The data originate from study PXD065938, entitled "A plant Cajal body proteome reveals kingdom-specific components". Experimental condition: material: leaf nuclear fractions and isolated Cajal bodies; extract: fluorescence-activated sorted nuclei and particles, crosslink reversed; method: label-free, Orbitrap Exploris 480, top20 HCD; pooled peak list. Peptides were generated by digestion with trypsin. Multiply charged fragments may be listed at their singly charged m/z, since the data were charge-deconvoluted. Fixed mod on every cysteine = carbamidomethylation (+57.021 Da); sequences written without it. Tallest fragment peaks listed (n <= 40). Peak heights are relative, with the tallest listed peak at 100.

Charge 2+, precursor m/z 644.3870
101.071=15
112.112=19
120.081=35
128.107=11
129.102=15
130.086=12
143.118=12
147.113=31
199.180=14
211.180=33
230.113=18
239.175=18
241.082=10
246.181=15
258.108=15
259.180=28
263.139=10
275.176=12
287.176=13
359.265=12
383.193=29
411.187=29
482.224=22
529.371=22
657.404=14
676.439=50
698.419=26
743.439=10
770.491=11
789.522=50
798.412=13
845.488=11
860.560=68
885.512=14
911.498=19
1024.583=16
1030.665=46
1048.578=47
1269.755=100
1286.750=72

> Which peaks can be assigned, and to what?
y1 +K at 147.113, y2 +V at 246.181, y3 +L at 359.265, y5 +GL at 529.371, y6 +F at 676.439, y7 +L at 789.522, y8 +A at 860.560, y10 +GL at 1030.665, b2 +QE at 258.108, y1-H2O at 129.102, y1-NH3 at 130.086, b2-NH3 at 241.082, b4-NH3 at 411.187, b5-NH3 at 482.224, b8-H2O at 798.412, b9-H2O at 911.498, b10-H2O at 1024.583, a1 at 101.071, a2 at 230.113, imm F at 120.081

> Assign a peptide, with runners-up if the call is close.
{"QEGLALFGLLVK": 0.99}

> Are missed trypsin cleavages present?
No missed cleavages.